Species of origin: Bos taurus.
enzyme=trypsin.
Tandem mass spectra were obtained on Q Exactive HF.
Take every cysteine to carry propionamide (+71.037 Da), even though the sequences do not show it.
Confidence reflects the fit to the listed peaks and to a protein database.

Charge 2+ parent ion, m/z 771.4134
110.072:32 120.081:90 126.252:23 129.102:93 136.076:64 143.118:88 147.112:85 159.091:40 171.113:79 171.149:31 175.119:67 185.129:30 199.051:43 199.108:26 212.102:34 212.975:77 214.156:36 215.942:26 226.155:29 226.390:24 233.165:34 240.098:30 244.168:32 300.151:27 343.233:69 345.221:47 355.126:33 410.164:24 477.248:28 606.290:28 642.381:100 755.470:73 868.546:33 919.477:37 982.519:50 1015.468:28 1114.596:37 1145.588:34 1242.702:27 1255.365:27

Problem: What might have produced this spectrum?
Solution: AVEQDMLIAVEPVK
Chance of being right: 99%
Competing matches: none found

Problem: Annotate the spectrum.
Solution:
642.38,y6
129.10,y1-H2O
143.12,a2
147.11,y1
171.11,b2
755.47,y7
343.23,y3
1114.60,y10
868.55,y8
300.15,b3